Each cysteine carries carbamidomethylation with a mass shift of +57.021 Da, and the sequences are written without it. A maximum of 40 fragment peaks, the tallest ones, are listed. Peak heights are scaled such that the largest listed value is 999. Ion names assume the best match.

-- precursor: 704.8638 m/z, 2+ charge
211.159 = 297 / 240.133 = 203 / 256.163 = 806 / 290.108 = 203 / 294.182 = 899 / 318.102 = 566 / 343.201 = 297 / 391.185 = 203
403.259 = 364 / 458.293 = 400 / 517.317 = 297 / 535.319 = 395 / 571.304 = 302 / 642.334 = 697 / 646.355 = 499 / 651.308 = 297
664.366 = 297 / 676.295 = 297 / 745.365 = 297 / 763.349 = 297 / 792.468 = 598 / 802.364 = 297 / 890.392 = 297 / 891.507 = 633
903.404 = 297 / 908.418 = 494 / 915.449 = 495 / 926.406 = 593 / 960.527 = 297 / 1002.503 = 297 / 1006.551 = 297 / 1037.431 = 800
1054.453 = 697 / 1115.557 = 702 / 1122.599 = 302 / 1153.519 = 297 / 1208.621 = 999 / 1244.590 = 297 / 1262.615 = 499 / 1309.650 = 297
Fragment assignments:
y2 294.18
y4 535.32
y5-H2O 646.36
y5 664.37
b7 745.37
y6 792.47
y8 1006.55
b10 1115.56
y10 1208.62
b11 1262.62
y11 1309.65
Likeliest peptide: VTSDDVKEQIFK (0.90)
Calculated monoisotopic mass: 1407.7246 Da | Precursor error: -8.2 ppm | Backbone bonds with an ion: 8 of 11 | Protein match: Small ribosomal subunit protein uS15 (RPS13, A0A060XXG2) | Protein's organism: Oncorhynchus mykiss | Residues whose order the peaks leave open: S3-D4, D5-V6, Q9-I10

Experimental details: The sample was taken from Oncorhynchus mykiss. Recorded for this sample: material: posterior intestinal mucosa; treatment: Yersinia ruckeri biotype 1 (CSF007-82) bath exposure; time: 3 days post exposure; extract: FASP tryptic digest. The digestion used trypsin. The mass spectrometer used for acquisition was TripleTOF 5600.